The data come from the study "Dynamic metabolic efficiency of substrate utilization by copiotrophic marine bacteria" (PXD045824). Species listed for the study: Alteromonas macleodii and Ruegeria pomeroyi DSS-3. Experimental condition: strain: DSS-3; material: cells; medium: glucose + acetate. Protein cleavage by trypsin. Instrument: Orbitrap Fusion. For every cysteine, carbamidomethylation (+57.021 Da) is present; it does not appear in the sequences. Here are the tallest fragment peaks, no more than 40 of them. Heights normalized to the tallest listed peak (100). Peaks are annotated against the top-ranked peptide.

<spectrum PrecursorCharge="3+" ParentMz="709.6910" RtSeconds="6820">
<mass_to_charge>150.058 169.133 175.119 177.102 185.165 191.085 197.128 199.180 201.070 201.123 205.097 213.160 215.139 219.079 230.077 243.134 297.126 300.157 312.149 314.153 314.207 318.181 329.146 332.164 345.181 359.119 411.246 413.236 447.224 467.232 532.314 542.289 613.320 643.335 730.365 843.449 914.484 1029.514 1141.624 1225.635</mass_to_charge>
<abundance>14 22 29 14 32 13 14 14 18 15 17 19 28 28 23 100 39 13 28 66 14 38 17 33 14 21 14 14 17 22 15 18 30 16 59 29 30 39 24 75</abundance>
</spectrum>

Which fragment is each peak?
175.119 → y1
411.246 → y3
542.289 → y4
643.335 → y5
730.365 → y6
843.449 → y7
914.484 → y8
1029.514 → y9
1225.635 → y11
613.320 → y11^2+
219.079 → b2
332.164 → b3
201.070 → b2-H2O
314.153 → b3-H2O
191.085 → a2
169.133 → PV-CO internal
185.165 → LV-CO internal
197.128 → PV internal
201.123 → SI internal
213.160 → LV internal
230.077 → ND internal
300.157 → DAL internal
314.207 → SIL internal
329.146 → VND internal
359.119 → NDE internal

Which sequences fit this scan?
MSILVNDEPVDALSTMVHR
Certainty: 99%

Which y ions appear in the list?
y1, y3, y4, y5, y6, y7, y8, y9 and y11.

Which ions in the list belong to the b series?
b2 and b3.

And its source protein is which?
Elongation factor 4 (lepA, Q5LUS0, Ruegeria pomeroyi), residues 486 to 504.